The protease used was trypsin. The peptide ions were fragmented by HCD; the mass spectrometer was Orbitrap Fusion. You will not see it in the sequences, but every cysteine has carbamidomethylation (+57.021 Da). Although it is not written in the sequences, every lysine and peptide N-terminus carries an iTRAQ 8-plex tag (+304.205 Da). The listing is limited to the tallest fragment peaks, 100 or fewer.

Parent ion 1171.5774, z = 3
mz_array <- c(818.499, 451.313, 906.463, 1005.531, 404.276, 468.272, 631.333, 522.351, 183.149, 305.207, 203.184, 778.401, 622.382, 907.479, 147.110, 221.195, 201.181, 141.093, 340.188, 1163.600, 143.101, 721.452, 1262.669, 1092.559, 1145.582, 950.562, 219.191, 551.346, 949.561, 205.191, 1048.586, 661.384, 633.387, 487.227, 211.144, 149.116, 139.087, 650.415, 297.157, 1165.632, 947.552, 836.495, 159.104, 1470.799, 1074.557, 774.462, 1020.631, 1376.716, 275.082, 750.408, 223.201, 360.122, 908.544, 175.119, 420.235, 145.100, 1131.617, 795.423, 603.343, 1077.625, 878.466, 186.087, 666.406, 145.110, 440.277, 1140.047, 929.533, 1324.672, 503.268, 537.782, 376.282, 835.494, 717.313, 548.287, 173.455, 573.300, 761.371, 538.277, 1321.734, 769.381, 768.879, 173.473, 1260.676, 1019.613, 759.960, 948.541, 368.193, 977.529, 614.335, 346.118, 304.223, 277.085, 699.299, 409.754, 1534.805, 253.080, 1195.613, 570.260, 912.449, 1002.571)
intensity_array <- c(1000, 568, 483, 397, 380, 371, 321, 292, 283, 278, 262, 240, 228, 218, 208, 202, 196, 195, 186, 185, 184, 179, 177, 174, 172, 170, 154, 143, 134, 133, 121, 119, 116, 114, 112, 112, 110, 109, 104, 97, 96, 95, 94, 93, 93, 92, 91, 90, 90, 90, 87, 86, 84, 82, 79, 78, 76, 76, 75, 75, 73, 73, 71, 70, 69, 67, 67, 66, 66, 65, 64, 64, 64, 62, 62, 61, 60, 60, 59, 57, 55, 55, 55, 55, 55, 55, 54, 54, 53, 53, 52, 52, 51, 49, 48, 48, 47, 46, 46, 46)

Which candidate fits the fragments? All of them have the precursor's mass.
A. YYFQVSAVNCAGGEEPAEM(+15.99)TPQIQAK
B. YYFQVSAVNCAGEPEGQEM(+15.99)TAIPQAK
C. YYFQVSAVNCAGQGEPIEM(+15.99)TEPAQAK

C
The number of matched b and y ions is 12 for A, 12 for B and 20 for C.

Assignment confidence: 98%
Explained peaks:
m/z 818.499: y5
m/z 451.313: y1
m/z 906.463: b4
m/z 1005.531: b5
m/z 468.272: b1
m/z 631.333: b2
m/z 522.351: y2
m/z 183.149: PI-28 internal
m/z 778.401: b3
m/z 340.188: EPI internal
m/z 1163.600: b7
m/z 721.452: y4
m/z 1262.669: b8
m/z 1092.559: b6
m/z 1145.582: b7-18
m/z 1048.586: y7
m/z 633.387: y3-17
m/z 211.144: PI internal
m/z 650.415: y3
m/z 297.157: PAQ internal
m/z 947.552: y6
m/z 1470.799: y11-64
m/z 1074.557: b6-18
m/z 1376.716: b9
m/z 275.082: NC internal
m/z 750.408: a3
m/z 603.343: a2
m/z 878.466: a4
m/z 186.087: GQ internal
m/z 440.277: a1
m/z 929.533: y6-18
m/z 1324.672: y9
m/z 717.313: PIEM(+15.99)TE internal
m/z 1260.676: y9-64
m/z 368.193: PAQA internal
m/z 346.118: NCA internal
m/z 277.085: EM(+15.99) internal
m/z 409.754: y5^2
m/z 1534.805: y11
m/z 1195.613: y8
m/z 912.449: y23^3